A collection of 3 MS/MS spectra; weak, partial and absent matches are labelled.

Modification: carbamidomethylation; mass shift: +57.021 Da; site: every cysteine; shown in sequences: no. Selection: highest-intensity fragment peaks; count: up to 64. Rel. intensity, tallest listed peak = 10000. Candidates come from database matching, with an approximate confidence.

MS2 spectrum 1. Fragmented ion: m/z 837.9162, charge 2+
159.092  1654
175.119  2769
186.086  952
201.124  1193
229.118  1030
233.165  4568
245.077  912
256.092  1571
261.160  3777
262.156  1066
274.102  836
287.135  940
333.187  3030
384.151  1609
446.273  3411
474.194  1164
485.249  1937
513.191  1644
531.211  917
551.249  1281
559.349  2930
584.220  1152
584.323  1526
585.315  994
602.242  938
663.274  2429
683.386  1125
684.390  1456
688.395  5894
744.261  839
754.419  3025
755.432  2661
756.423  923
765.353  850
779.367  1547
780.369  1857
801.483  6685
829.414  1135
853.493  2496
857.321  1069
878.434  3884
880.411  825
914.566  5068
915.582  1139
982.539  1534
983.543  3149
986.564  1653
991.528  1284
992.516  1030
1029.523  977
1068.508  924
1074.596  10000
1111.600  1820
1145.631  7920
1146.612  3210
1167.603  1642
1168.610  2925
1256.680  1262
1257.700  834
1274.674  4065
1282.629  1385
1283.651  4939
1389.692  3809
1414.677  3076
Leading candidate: LFMDGQ[Deamidated]EVAVVYFR
Estimated probability: 50%
Other candidates: LFMDGQEVAVVYFR via the M+1 peak 40%
Either deamidation, or the instrument picked a heavier isotope.
Annotated peaks for the first candidate:
159.092  1654 unknown
175.119  2769 y1
186.086  952 unknown
201.124  1193 unknown
229.118  1030 unknown
233.165  4568 a2
245.077  912 unknown
256.092  1571 unknown
261.160  3777 b2
262.156  1066 unknown
274.102  836 unknown
287.135  940 unknown
333.187  3030 unknown
384.151  1609 unknown
446.273  3411 unknown
474.194  1164 unknown
485.249  1937 y3
513.191  1644 unknown
531.211  917 unknown
551.249  1281 unknown
559.349  2930 unknown
584.220  1152 unknown
584.323  1526 y4
585.315  994 unknown
602.242  938 unknown
663.274  2429 unknown
683.386  1125 y5
684.390  1456 unknown
688.395  5894 unknown
744.261  839 unknown
754.419  3025 y6
755.432  2661 unknown
756.423  923 unknown
765.353  850 unknown
779.367  1547 unknown
780.369  1857 unknown
801.483  6685 unknown
829.414  1135 parent-NH3^2
853.493  2496 y7
857.321  1069 unknown
878.434  3884 unknown
880.411  825 unknown
914.566  5068 unknown
915.582  1139 unknown
982.539  1534 y8
983.543  3149 unknown
986.564  1653 unknown
991.528  1284 unknown
992.516  1030 unknown
1029.523  977 unknown
1068.508  924 unknown
1074.596  10000 unknown
1111.600  1820 y9
1145.631  7920 unknown
1146.612  3210 unknown
1167.603  1642 unknown
1168.610  2925 y10
1256.680  1262 unknown
1257.700  834 unknown
1274.674  4065 unknown
1282.629  1385 unknown
1283.651  4939 y11
1389.692  3809 unknown
1414.677  3076 y12

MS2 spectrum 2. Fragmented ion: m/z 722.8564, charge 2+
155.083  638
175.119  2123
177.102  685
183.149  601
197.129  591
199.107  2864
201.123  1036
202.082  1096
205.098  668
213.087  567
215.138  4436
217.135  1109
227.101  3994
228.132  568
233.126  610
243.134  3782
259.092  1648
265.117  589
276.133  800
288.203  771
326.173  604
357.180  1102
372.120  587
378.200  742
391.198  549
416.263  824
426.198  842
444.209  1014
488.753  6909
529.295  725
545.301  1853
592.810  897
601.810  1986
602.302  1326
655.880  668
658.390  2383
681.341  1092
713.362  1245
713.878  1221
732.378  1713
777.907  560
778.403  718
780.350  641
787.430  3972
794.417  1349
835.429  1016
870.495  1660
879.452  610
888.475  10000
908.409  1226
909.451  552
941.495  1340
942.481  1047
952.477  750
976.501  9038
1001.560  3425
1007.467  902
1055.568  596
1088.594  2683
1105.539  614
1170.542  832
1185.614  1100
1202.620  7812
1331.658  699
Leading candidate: IEPEPFGNCLLR
Estimated probability: 90%
Cleavages seen: 8 of 11; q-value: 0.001
Annotated peaks:
155.083  638 unknown
175.119  2123 y1
177.102  685 unknown
183.149  601 unknown
197.129  591 unknown
199.107  2864 unknown
201.123  1036 unknown
202.082  1096 unknown
205.098  668 unknown
213.087  567 unknown
215.138  4436 a2
217.135  1109 unknown
227.101  3994 unknown
228.132  568 unknown
233.126  610 unknown
243.134  3782 b2
259.092  1648 unknown
265.117  589 unknown
276.133  800 unknown
288.203  771 y2
326.173  604 unknown
357.180  1102 unknown
372.120  587 unknown
378.200  742 unknown
391.198  549 unknown
416.263  824 unknown
426.198  842 unknown
444.209  1014 unknown
488.753  6909 y8^2
529.295  725 unknown
545.301  1853 unknown
592.810  897 unknown
601.810  1986 y10^2
602.302  1326 unknown
655.880  668 unknown
658.390  2383 unknown
681.341  1092 unknown
713.362  1245 b6
713.878  1221 unknown
732.378  1713 y6
777.907  560 unknown
778.403  718 unknown
780.350  641 unknown
787.430  3972 unknown
794.417  1349 unknown
835.429  1016 unknown
870.495  1660 unknown
879.452  610 y7
888.475  10000 unknown
908.409  1226 unknown
909.451  552 unknown
941.495  1340 unknown
942.481  1047 unknown
952.477  750 unknown
976.501  9038 y8
1001.560  3425 unknown
1007.467  902 unknown
1055.568  596 unknown
1088.594  2683 unknown
1105.539  614 y9
1170.542  832 unknown
1185.614  1100 unknown
1202.620  7812 y10
1331.658  699 y11

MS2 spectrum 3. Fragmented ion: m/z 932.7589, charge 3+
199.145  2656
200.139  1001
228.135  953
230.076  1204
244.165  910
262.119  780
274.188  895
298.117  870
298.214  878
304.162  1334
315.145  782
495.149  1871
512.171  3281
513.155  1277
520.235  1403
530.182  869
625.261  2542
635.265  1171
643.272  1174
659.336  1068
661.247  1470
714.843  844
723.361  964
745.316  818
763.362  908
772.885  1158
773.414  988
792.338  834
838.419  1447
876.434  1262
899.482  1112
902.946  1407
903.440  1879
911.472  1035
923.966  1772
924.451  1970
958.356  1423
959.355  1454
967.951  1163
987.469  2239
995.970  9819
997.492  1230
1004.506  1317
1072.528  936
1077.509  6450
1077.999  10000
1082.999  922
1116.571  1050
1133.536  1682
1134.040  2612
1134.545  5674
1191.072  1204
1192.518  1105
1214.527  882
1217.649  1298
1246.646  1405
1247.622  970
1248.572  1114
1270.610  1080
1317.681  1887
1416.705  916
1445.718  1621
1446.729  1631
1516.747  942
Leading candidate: EGGGN[Deamidated]NLYGEEMVQALEQLKDSEER
Estimated probability: 80%
Other candidates: EGGGNN[Deamidated]LYGEEMVQALEQLKDSEER 15%
Localization is not certain.
Annotated peaks for the first candidate:
199.145  2656 unknown
200.139  1001 int. NL-CO
228.135  953 int. NL
230.076  1204 int. N[Deamidated]N
244.165  910 unknown
262.119  780 unknown
274.188  895 unknown
298.117  870 unknown
298.214  878 unknown
304.162  1334 y2
315.145  782 unknown
495.149  1871 unknown
512.171  3281 b6-H2O
513.155  1277 b6-NH3
520.235  1403 y4
530.182  869 b6
625.261  2542 b7-H2O
635.265  1171 y5
643.272  1174 b7
659.336  1068 y11^2
661.247  1470 unknown
714.843  844 y12-NH3^2
723.361  964 y12^2
745.316  818 unknown
763.362  908 y6
772.885  1158 y13^2
773.414  988 unknown
792.338  834 unknown
838.419  1447 y14^2
876.434  1262 y7
899.482  1112 unknown
902.946  1407 y15^2
903.440  1879 y15^2 isotope
911.472  1035 unknown
923.966  1772 unknown
924.451  1970 unknown
958.356  1423 unknown
959.355  1454 unknown
967.951  1163 unknown
987.469  2239 y8-NH3
995.970  9819 y17^2
997.492  1230 unknown
1004.506  1317 y8
1072.528  936 unknown
1077.509  6450 y18^2
1077.999  10000 unknown
1082.999  922 unknown
1116.571  1050 unknown
1133.536  1682 y9
1134.040  2612 y19^2
1134.545  5674 y19^2 isotope
1191.072  1204 y20^2
1192.518  1105 unknown
1214.527  882 unknown
1217.649  1298 unknown
1246.646  1405 y10
1247.622  970 unknown
1248.572  1114 y21^2
1270.610  1080 unknown
1317.681  1887 y11
1416.705  916 unknown
1445.718  1621 y12
1446.729  1631 y12 isotope
1516.747  942 unknown

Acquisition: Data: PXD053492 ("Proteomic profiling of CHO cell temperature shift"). Sample: Cricetulus griseus. Sample details: strain: CHO-K1 (monoclonal antibody producing); material: cells; medium: SFM-II; treatment: temperature shift to 31 °C. Digestion: trypsin. Note that the data were acquired on Orbitrap Eclipse with HCD fragmentation.